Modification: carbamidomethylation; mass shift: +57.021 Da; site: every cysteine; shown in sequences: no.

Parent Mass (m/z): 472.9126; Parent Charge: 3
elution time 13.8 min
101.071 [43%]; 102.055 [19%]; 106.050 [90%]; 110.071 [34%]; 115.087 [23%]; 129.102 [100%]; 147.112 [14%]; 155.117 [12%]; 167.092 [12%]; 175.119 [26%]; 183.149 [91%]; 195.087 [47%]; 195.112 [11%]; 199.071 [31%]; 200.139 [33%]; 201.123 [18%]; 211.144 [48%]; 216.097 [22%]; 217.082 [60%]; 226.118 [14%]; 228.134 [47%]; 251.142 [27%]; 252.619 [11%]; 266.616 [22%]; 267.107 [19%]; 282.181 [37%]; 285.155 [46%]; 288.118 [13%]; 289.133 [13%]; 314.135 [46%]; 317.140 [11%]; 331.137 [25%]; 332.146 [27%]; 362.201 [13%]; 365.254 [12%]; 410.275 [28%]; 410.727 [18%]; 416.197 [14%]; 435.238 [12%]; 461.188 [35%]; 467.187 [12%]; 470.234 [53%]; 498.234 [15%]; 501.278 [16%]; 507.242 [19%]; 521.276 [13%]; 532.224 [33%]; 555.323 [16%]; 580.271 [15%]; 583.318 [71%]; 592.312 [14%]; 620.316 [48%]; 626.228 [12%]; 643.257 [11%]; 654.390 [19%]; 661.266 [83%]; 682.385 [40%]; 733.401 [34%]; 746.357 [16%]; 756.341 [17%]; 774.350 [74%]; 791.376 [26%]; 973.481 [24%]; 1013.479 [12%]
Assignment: GHHEAEIKPLAQS
ID confidence: 50%
Other candidates: GHHEAELKPLAQS (50%)
I/L variants: identical fragment masses.
Observed mass: 1415.716 Da
Labelled peaks for the first candidate: y1 at 106.05, b2 at 195.09, b3 at 332.15, b4 at 461.19, b5 at 532.22, b5++ at 266.62, b6 at 661.27, b6++ at 331.14, b7 at 774.35, b11++ at 592.31, y2-H2O at 216.10, y2-NH3 at 217.08, y3-NH3 at 288.12, b3-H2O at 314.14, b6-H2O at 643.26, b7-H2O at 756.34, a2 at 167.09, a7 at 746.36, internal PLA at 282.18, internal KPLA at 410.28, internal HEAE at 467.19, imm Q at 101.07, imm E at 102.06, imm H at 110.07

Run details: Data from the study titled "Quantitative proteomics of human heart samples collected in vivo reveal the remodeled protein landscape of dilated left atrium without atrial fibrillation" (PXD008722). The sample was obtained from Homo sapiens. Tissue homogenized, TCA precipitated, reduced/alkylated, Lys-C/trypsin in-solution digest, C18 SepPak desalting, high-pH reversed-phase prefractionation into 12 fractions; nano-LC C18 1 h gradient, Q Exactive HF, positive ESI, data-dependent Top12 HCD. Digestion enzyme: trypsin. The peptide ions were fragmented by HCD.